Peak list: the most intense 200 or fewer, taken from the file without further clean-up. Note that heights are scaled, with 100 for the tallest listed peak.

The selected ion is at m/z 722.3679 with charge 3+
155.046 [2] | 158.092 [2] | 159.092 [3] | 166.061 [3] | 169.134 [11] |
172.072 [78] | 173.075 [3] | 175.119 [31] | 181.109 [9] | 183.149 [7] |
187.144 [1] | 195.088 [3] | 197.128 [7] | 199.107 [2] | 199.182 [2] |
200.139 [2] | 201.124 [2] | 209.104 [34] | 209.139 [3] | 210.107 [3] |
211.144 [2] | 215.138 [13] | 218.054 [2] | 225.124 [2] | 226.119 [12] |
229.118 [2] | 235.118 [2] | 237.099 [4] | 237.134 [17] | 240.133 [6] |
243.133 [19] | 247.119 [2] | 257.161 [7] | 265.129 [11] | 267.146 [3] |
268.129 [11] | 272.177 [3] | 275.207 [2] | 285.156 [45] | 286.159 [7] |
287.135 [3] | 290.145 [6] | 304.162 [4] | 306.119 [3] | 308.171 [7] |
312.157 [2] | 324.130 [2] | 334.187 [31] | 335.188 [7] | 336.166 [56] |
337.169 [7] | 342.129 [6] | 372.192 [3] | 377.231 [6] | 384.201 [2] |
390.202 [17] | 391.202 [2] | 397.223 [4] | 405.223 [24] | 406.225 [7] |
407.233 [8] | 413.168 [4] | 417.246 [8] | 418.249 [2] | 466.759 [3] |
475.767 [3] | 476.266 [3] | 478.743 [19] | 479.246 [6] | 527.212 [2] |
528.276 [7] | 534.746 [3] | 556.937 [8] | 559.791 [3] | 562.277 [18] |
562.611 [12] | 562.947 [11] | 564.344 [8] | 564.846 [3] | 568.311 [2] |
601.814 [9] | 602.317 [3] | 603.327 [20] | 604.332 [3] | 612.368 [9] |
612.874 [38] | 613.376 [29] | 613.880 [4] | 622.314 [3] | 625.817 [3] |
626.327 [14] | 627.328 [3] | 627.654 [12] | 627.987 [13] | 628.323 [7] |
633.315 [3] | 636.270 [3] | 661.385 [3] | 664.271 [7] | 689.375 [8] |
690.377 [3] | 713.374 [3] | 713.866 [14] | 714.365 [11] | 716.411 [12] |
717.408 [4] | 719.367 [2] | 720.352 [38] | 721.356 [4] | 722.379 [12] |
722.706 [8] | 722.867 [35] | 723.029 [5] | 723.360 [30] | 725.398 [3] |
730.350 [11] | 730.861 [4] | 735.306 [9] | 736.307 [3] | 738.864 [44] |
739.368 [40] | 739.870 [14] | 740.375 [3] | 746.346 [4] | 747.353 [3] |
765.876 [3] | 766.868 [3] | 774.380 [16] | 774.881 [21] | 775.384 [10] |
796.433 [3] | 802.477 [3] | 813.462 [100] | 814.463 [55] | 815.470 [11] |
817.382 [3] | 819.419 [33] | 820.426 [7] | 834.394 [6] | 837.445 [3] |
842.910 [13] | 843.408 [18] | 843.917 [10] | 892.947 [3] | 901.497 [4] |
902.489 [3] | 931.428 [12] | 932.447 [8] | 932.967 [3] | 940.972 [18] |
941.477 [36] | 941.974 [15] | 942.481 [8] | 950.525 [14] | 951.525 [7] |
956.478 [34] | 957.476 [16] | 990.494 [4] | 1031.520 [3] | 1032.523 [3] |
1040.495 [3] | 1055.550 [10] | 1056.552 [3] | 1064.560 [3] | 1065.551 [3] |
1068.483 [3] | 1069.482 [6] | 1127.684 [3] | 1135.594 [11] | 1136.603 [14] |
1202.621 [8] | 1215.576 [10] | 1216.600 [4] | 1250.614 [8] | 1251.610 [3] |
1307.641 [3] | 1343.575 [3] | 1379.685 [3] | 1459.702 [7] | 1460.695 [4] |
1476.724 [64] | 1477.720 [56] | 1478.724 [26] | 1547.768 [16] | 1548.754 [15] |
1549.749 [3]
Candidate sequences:
  NGIPVHAPEDANHPLWIER: 99%
Mods: none | Matched intensity: 62% | Neutral mass: 2164.082 Da | Order not shown by the fragments: N1-G2, P4-V5
Assignments: b2-NH3 155.046; y1-NH3 158.092; immonium W 159.092; internal PV-CO 169.134; b2 172.072; b2 iso1 173.075; y1 175.119; internal HA-CO 181.109; internal IP-CO 183.149; internal PV 197.128; internal HA 209.104; internal VH-CO 209.139; internal HA iso1 210.107; internal IP 211.144; internal IE-CO 215.138; internal IE-H2O 225.124; internal HP 235.118; internal VH 237.134; internal IE 243.133; a3 257.161; b3-H2O 267.146; b3-NH3 268.129; b3 285.156; b3 iso1 286.159; y2-NH3 287.135; y2 304.162; internal VHA 308.171; internal PVH 334.187; internal PVH iso1 335.188; internal PED 342.129; internal PLW 397.223; internal PVHA 405.223; internal PVHA iso1 406.225; y6++ 407.233; internal APED 413.168; y3 417.246; y3 iso1 418.249; y7-H2O++ 466.759; y7++ 475.767; y7++ iso1 476.266; internal PEDAN 527.212; y9-NH3++ 559.791; y9++ 568.311; y4 603.327; y4 iso1 604.332; y10++ 625.817; y16+++ 627.654; y16+++ iso1 627.987; y16+++ iso2 628.323; internal PEDANH 664.271; b7 689.375; b7 iso1 690.377; y5 716.411; y5 iso1 717.408; y12-NH3++ 730.350; y12++ 738.864; y12++ iso1 739.368; y12++ iso2 739.870; y12++ iso3 740.375; y13-NH3++ 765.876; y13++ 774.380; y13++ iso1 774.881; y13++ iso2 775.384; y6-NH3 796.433; y6 813.462; y6 iso1 814.463; y6 iso2 815.470; y14-NH3++ 834.394; y14++ 842.910; y14++ iso1 843.408; y14++ iso2 843.917; y16-NH3++ 932.447; y16++ 940.972; y16++ iso1 941.477; y16++ iso2 941.974; y16++ iso3 942.481; y7 950.525; y7 iso1 951.525; y8 1064.560; y9 1135.594; y9 iso1 1136.603; b12 1215.576; y10 1250.614; y10 iso1 1251.610; y11 1379.685; y12-NH3 1459.702; y12-NH3 iso1 1460.695; y12 1476.724; y12 iso1 1477.720; y12 iso2 1478.724; y13 1547.768

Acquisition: Enzymatic digestion was performed using trypsin. Measurements were performed with Q Exactive as the instrument.